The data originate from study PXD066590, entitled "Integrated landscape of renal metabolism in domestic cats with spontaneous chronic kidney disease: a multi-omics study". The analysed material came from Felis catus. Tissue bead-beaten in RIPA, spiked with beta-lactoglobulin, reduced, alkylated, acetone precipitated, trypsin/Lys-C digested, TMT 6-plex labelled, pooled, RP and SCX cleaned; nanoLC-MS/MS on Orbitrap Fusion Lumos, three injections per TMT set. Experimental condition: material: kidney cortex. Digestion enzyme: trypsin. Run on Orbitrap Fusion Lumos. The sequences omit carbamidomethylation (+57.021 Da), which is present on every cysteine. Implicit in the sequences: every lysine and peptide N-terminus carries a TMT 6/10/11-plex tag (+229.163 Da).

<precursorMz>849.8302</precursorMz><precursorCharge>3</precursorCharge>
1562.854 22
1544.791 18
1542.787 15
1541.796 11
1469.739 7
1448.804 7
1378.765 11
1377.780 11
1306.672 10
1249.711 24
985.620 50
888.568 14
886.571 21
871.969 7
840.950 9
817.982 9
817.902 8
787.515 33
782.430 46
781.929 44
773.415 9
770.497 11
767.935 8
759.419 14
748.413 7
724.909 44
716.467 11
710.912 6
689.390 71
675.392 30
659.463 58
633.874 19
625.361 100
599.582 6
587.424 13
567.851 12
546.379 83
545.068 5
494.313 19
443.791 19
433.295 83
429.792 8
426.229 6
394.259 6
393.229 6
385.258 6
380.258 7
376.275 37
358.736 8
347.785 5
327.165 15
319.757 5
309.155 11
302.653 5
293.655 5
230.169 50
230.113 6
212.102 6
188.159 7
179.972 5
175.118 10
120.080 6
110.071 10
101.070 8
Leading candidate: KEAVTFDQANPTQILGK, firm
Chemical formula: C106[13C]12H194N25[15N]3O33
Calculated monoisotopic mass: 2546.4677 Da
Explained intensity: 75%
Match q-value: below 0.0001
From protein: Phospholipase A2 activating protein (PLAA, A0ABI7YV21)
Location: 539-555
Species: Felis catus
Measured neutral mass: 2546.469 Da
Order not fixed by the main ion series: T12-Q13
Annotation: 625.361: b7²⁺, 546.379: y3, 433.295: y2, 689.390: b8²⁺, 659.463: y4, 230.169: whole tag, 985.620: y7, 782.430: b10²⁺ iso1, 724.909: b9²⁺, 781.929: b10²⁺, 376.275: y1, 1249.711: b7, 1562.854: b10, 886.571: b4, 443.791: b4²⁺, 494.313: b5²⁺, 327.165: PTQ internal, 888.568: y6, 587.424: b1, 567.851: b6²⁺, 1377.780: b8, 309.155: PTQ-H2O internal, 770.497: y5-NH3, 716.467: b2, 773.415: b10-NH3²⁺, 358.736: b2²⁺, 101.070: imm Q, 871.969: b12-H2O²⁺, 1448.804: b9, 230.113: TQ internal, 120.080: imm F, 394.259: b3²⁺, 212.102: NP internal